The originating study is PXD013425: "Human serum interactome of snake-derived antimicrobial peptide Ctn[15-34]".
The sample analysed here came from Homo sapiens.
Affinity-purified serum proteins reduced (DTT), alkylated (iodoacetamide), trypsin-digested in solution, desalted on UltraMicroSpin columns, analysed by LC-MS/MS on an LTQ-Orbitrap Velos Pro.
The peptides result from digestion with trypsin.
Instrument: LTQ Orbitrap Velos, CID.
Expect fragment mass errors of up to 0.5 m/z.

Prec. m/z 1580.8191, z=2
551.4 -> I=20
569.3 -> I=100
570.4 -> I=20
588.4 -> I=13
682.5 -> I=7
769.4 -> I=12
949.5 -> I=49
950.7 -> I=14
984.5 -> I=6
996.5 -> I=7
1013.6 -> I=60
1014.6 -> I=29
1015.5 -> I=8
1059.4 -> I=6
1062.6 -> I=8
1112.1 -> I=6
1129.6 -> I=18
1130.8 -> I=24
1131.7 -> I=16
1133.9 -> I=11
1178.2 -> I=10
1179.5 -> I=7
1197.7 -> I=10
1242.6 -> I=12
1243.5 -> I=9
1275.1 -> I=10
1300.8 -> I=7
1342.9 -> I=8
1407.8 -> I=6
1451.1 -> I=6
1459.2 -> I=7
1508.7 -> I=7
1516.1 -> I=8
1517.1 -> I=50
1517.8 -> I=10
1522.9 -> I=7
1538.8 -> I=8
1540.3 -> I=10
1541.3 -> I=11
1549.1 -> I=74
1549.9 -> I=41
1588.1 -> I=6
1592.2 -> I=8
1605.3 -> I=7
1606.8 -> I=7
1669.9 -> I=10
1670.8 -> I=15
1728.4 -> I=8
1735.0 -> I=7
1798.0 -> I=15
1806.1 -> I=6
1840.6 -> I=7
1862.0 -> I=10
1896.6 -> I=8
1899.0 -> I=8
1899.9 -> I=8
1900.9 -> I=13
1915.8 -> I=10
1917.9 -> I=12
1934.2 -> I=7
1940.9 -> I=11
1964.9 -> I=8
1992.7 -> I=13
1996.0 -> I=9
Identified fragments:
  551.4 y5-H2O
  569.3 y5
  570.4 y5 isotope
  682.5 y6
  769.4 y7
  996.5 y9-NH3
  1013.6 y9
  1014.6 y9 isotope
  1129.6 a11
  1197.7 y11
  1275.1 y24(2+)
  1862.0 y17
Interpretation: AVLTIDEKGTEAAGAM(+15.99)FLEAIPM(+15.99)SIPPEVK
Confidence: 60%
Measured neutral mass: 3159.624 Da